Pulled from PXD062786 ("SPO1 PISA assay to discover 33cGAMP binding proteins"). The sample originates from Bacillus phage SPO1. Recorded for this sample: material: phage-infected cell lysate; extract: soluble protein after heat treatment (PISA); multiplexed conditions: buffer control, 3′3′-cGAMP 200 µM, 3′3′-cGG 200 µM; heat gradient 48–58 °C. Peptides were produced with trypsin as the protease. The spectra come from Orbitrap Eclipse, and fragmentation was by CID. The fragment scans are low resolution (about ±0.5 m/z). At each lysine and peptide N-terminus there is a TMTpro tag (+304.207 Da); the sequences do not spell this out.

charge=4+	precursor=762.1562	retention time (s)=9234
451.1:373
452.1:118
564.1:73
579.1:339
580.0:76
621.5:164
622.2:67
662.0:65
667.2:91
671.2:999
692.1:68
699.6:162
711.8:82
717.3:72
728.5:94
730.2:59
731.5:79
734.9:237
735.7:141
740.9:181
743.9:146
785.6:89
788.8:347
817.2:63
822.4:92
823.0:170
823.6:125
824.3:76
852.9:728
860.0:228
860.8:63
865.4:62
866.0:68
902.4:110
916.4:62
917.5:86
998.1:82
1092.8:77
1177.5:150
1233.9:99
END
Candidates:
* M(ox)YLEEQQVGAGGEIQLTDAIQK [very high]
Modified residues: oxidation on M1
Elemental formula: C120[13C]14H219N29[15N]4O44S
Monoisotopic mass: 3044.5985 Da
Intensity explained: 55%
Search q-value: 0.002
Measured neutral mass: 3044.596 Da
Termini: one end was not made by the enzyme
Order not fixed by the main ion series: M1-L3, E4-Q7, G11-E13, I14-A19
Peak assignments: 451.1 (y1), 579.1 (y2), 692.1 (y3), 667.2 (y9^2), 788.8 (y12^2), 824.3 (y13^2), 852.9 (y14^2), 902.4 (y15^2), 728.5 (b3), 671.2 (b8^2), 1177.5 (b19^2), 1233.9 (b20^2), 580.0 (y2 isotope)